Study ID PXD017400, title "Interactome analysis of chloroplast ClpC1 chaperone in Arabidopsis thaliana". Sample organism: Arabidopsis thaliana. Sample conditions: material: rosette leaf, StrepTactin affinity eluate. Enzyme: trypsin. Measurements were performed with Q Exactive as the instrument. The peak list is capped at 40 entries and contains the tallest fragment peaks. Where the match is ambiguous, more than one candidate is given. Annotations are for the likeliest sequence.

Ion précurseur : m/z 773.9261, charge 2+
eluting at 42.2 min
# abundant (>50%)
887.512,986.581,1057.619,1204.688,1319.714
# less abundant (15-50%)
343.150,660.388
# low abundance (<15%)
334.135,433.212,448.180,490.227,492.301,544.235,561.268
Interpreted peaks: 660.388 = y6; 887.512 = y8; 986.581 = y9; 1057.619 = y10; 1204.688 = y11; 1319.714 = y12; 490.227 = b4; 561.268 = b5; 433.212 = int DFAV
Possible sequences:
  NLDFAVINPAFLGR: 99%
Monoisotopic mass: 1545.8304 Da | Matched intensity: 92% | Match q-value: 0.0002